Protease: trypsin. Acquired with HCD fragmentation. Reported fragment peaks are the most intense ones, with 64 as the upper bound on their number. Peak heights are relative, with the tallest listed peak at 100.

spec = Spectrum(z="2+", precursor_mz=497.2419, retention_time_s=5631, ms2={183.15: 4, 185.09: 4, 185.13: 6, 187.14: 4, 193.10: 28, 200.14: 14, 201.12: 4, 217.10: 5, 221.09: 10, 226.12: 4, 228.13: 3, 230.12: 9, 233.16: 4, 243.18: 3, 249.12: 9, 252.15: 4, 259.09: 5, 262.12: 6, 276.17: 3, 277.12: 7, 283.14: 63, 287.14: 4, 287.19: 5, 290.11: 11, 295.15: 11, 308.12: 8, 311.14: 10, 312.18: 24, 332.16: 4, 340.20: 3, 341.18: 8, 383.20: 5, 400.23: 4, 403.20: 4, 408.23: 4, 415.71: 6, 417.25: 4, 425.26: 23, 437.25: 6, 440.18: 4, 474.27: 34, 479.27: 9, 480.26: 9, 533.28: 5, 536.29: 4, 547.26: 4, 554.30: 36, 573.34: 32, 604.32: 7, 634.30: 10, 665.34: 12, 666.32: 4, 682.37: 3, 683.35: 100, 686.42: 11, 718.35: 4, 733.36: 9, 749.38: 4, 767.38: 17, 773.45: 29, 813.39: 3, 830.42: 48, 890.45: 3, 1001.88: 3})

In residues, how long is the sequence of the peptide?
Residue count: 7.

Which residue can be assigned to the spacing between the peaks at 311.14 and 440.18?
The residue matching the gap of 129.04 is glutamate (E), residue mass 129.04.

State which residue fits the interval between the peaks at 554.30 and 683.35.
Here the gap is 129.05, a match for glutamate (E) with its residue mass of 129.04.

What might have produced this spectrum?
#1 YFEEIHR: 99%

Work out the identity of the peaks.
{"683.35": "y5+", "283.14": "a2+", "830.42": "y6+", "554.30": "y4+", "312.18": "y2+", "425.26": "y3+", "665.34": "y5-H2O+", "295.15": "y2-NH3+", "311.14": "b2+", "249.12": "int(FE-CO)", "277.12": "int(FE)", "415.71": "y6++", "259.09": "int(EE)", "408.23": "y3-NH3+", "666.32": "y5-NH3+", "536.29": "y4-H2O+", "440.18": "b3+", "813.39": "y6-NH3+"}